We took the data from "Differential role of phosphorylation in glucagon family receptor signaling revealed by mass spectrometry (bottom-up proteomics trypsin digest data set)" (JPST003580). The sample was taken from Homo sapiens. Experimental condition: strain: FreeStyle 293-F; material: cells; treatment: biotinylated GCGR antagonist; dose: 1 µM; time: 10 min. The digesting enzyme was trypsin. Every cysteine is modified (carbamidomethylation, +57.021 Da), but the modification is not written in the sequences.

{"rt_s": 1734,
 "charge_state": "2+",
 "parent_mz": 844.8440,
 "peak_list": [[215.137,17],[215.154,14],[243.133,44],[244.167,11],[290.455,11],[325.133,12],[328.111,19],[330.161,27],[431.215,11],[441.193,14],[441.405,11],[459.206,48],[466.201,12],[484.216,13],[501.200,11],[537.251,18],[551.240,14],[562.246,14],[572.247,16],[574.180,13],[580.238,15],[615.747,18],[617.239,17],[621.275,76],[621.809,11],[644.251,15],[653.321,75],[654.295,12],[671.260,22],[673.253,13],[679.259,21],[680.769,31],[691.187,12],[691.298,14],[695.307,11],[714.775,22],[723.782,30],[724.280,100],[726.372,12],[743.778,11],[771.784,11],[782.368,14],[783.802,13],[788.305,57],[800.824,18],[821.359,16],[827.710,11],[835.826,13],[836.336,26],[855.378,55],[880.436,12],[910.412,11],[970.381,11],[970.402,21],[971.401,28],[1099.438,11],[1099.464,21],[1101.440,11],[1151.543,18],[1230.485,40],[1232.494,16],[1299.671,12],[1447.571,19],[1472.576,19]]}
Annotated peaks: {"y4": 484.216, "y5": 621.275, "y7": 855.378, "y8": 970.402, "y9": 1099.438, "y10": 1230.485, "y10^2": 615.747, "y12^2": 723.782, "y13^2": 788.305, "b2": 243.133, "b4": 459.206, "y4-18": 466.201, "y11-18^2": 671.260, "y12-18^2": 714.775, "b4-18": 441.193, "a2": 215.137, "a4": 431.215, "p-17^2": 836.336}
Match: LESEMEDAYHEHQA
Confidence in the match: high
Error: -2.9 ppm | Explained intensity: 39% | Bond coverage: 8 of 13 | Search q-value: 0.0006 | Measured neutral mass: 1687.673 Da | Peptide ends: one end was not made by the enzyme